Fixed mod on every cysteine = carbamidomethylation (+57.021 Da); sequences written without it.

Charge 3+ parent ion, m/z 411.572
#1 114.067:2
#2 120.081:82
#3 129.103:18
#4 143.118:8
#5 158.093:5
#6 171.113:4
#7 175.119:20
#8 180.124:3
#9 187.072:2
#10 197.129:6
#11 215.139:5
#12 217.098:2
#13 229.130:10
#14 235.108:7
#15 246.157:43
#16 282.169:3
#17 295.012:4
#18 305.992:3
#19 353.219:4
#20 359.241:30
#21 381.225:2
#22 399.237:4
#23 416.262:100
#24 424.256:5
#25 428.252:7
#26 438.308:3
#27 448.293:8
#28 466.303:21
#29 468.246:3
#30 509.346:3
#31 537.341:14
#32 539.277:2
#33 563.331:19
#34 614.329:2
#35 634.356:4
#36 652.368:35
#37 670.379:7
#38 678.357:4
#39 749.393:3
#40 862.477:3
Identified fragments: {"175.119": "y1 +R", "246.157": "y2 +A", "359.241": "y3 +L", "180.124": "y3++", "416.262": "y4 +G", "563.331": "y5 +F", "282.169": "y5++", "678.357": "y6 +D", "749.393": "y7 +A", "862.477": "y8 +L", "670.379": "b6", "158.093": "y1-NH3", "229.130": "y2-NH3", "399.237": "y4-NH3", "353.219": "b3-H2O", "466.303": "b4-H2O", "537.341": "b5-H2O", "652.368": "b6-H2O", "215.139": "a2", "143.118": "GL-CO internal", "171.113": "GL internal", "187.072": "AD internal", "428.252": "KLAD internal", "120.081": "imm(F)"}
Plausible peptides:
- [Acetyl]-TVKLADFGLAR | 99%
Modified residues: acetylation on the N-terminus | Intensity explained: 85% | Order not fixed by the main ion series: T1-K3

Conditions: The specimen is from Homo sapiens. Fragmentation technique: HCD.